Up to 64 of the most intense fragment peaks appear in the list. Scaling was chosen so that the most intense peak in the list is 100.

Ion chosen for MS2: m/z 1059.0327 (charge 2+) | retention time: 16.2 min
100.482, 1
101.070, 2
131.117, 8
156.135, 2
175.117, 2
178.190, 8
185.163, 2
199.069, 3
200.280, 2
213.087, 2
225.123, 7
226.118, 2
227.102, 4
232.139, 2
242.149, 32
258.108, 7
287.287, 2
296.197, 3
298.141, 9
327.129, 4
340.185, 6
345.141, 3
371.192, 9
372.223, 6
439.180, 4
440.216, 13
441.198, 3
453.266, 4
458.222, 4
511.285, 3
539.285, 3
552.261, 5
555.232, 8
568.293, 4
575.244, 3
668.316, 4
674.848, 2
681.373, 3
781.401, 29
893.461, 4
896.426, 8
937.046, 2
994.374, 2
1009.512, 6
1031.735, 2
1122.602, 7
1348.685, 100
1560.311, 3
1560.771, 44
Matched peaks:
| m/z | ion |
|---|---|
| 101.070 | imm. Q |
| 175.117 | y1 |
| 213.087 | int(PD) |
| 225.123 | b2-17 |
| 227.102 | int(PE) |
| 232.139 | y2 |
| 242.149 | b2 |
| 258.108 | int(QE) |
| 327.129 | int(QES-18) |
| 340.185 | int(PEL) |
| 345.141 | int(QES) |
| 371.192 | b3 |
| 439.180 | int(PDPE) |
| 440.216 | b4-18 |
| 441.198 | b4-17 |
| 453.266 | int(PELI) |
| 458.222 | b4 |
| 539.285 | b5-18 |
| 552.261 | int(PDPEL) |
| 555.232 | y4 |
| 568.293 | int(PELID) |
| 668.316 | y5 |
| 674.848 | y11(2+) |
| 781.401 | y6 |
| 896.426 | y7 |
| 1009.512 | y8 |
| 1122.602 | y9 |
| 1348.685 | y11 |
| 1560.771 | y13 |
Assignment: LQESVPDPELIDLIYC[Carbamidomethyl]GR
Match confidence: 99%
Close rivals: none
PTMs: carbamidomethylation on C16
Formula: C93H149N23O31S
Calculated mass: 2116.0511 Da
Error: -0.1 ppm
Cleavages seen: 13 of 17
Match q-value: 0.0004
Precursor neutral mass: 2116.051 Da
Order taken from the database: L1-Q2, P6-D7, P8-E9, Y15-C16

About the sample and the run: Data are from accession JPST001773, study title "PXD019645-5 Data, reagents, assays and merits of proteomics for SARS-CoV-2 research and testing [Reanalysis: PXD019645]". The proteins had been digested by trypsin. MS instrument: Orbitrap Fusion Lumos.